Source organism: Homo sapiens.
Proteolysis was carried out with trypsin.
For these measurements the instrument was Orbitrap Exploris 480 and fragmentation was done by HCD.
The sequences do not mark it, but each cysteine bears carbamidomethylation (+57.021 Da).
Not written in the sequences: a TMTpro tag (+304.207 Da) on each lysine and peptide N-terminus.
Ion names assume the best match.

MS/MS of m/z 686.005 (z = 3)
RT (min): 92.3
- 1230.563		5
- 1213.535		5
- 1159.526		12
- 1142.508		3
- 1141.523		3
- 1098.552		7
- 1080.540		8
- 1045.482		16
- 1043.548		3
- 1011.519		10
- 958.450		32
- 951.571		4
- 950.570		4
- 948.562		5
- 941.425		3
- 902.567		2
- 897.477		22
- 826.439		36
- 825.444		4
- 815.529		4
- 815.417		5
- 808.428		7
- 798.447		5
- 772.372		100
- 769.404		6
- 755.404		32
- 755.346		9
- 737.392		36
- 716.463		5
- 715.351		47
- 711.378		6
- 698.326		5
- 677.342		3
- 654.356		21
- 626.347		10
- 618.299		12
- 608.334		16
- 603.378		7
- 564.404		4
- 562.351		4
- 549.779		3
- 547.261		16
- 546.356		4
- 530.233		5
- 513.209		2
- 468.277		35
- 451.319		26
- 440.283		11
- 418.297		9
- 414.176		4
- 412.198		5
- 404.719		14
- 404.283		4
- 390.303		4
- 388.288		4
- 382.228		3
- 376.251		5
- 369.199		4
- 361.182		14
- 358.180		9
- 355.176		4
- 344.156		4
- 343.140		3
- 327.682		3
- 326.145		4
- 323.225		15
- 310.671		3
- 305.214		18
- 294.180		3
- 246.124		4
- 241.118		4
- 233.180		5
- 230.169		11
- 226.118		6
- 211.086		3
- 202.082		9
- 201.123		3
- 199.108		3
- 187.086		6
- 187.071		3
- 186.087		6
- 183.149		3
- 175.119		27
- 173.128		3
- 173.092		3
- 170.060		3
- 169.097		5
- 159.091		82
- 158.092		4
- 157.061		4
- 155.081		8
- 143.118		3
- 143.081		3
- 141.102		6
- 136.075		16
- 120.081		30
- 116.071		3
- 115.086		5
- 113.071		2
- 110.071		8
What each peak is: [(115.09, "int. AA-CO"), (136.08, "immonium Y"), (141.10, "int. PA-CO"), (143.08, "int. AA"), (155.08, "int. GP"), (158.09, "y1-NH3"), (159.09, "immonium W"), (169.10, "int. PA"), (173.09, "int. TA"), (175.12, "y1"), (186.09, "int. AN"), (187.07, "int. GE"), (202.08, "int. NS"), (226.12, "int. GPA"), (305.21, "intact tag"), (344.16, "y3-NH3"), (355.18, "int. PAW"), (358.18, "y6^2"), (361.18, "y3"), (412.20, "int. WGPA"), (440.28, "a1"), (468.28, "b1"), (530.23, "y4-NH3"), (547.26, "y4"), (618.30, "y5"), (654.36, "b2"), (698.33, "y6-NH3"), (715.35, "y6"), (737.39, "b3-H2O"), (755.35, "y7-NH3"), (755.40, "b3"), (772.37, "y7"), (798.45, "a4"), (808.43, "b4-H2O"), (826.44, "b4"), (897.48, "b5"), (941.43, "y8-NH3"), (958.45, "y8"), (1011.52, "b6"), (1045.48, "y9"), (1080.54, "b7-H2O"), (1098.55, "b7"), (1141.52, "y10-H2O"), (1142.51, "y10-NH3"), (1159.53, "y10"), (1213.54, "y11-NH3"), (1230.56, "y11")]
Sequence: YWTAANSWGPAWGER
P(correct): 99%
Monoisotopic mass: 2054.9923 Da
Bonds covered: 13 of 14
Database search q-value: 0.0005
Protein: Tubulointerstitial nephritis antigen-like (TINAGL1, Q9GZM7)
Species: Homo sapiens
Measured neutral mass: 2054.993 Da
Order not shown by the fragments: G13-E14